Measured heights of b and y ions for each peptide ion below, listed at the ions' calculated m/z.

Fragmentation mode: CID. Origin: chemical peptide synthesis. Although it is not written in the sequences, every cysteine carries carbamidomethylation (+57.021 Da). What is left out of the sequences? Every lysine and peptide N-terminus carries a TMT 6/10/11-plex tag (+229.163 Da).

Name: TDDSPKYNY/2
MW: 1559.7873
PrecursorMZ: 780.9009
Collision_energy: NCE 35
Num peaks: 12
331.218 30 b1
446.245 240 b2
551.811 120 b6^2
561.272 999 b3
633.343 150 b7^2
648.304 80 b4
690.364 480 b8^2
816.445 30 y4
913.498 130 y5
1000.530 909 y6
1115.557 200 y7
1230.584 50 y8

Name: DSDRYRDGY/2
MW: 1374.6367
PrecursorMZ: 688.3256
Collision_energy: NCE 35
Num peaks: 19
345.197 330 b1
352.182 20 b4^2
415.201 70 y6^2
432.229 40 b2
433.714 20 b5^2
472.715 30 y7^2
510.231 30 y4
511.764 500 b6^2
516.231 639 y8^2
547.256 669 b3
569.278 999 b7^2
597.789 440 b8^2
673.294 130 y5
703.357 40 b4
829.395 380 y6
866.421 30 b5
944.422 10 y7
1022.522 10 b6
1031.454 210 y8

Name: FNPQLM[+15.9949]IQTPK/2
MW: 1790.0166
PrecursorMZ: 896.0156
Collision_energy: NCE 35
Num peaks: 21
376.276 200 y1
377.239 190 b1
473.328 999 y2
491.282 569 b2
574.376 290 y3
588.334 30 b3
650.878 110 y9^2
702.435 250 y4
716.393 180 b4
815.519 220 y5
829.477 370 b5
962.554 150 y6
976.512 170 b6
1075.638 110 y7
1089.596 170 b7
1203.697 30 y8
1217.655 300 b8
1300.750 450 y9
1318.703 430 b9
1414.793 120 y10
1415.755 90 b10

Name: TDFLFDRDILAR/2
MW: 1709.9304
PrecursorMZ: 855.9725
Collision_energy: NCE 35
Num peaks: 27
331.218 30 b1
359.240 30 y3
372.230 40 y6^2
429.743 10 y7^2
446.245 430 b2
472.324 689 y4
559.819 30 y9^2
587.351 250 y5
593.313 40 b3
620.314 90 b8^2
633.354 999 y10^2
676.856 30 b9^2
690.867 70 y11^2
706.397 100 b4
733.398 50 b10^2
743.452 549 y6
768.917 230 b11^2
968.493 759 b6
1005.548 10 y8
1118.632 10 y9
1124.594 80 b7
1239.621 609 b8
1265.700 250 y10
1352.705 40 b9
1380.727 10 y11
1465.789 10 b10
1536.826 190 b11

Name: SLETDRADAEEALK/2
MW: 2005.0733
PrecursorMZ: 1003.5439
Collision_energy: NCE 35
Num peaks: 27
376.276 818 y1
430.286 61 b2
489.360 151 y2
559.329 91 b3
560.397 242 y3
616.346 424 y9^2
659.328 151 b10^2
660.377 61 b4
673.859 91 y10^2
689.440 303 y4
724.383 182 y11^2
759.368 242 b12^2
775.404 666 b5
815.910 212 b13^2
818.482 61 y5
845.446 61 y13^2
889.519 999 y6
931.505 182 b6
1075.583 91 y8
1117.569 726 b8
1188.606 30 b9
1231.684 454 y9
1317.648 151 b10
1446.691 121 b11
1447.759 151 y11
1517.728 363 b12
1630.812 242 b13